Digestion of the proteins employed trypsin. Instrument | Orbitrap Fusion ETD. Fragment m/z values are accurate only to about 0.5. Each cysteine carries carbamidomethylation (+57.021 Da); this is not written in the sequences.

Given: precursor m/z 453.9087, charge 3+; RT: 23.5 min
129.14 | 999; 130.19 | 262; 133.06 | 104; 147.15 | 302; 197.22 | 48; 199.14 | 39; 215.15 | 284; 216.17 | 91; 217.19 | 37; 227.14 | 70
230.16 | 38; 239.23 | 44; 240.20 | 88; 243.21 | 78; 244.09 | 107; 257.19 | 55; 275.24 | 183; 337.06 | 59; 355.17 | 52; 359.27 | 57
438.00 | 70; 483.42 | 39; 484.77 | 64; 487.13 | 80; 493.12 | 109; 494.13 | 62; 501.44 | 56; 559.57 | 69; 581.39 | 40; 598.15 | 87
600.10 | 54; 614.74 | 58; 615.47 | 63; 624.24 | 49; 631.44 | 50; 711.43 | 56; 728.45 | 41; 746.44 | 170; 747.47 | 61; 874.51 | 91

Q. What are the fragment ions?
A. 129.14 (y1-H2O), 147.15 (y1), 493.12 (y9-H2O²⁺ or y9-NH3²⁺), 244.09 (b2), 598.15 (b5-H2O or b11-H2O²⁺), 487.13 (b4), 227.14 (b2-NH3)

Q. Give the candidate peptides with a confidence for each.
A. ENNEEVSAVKLK
Confidence: confident, 98%

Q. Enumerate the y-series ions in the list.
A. y1.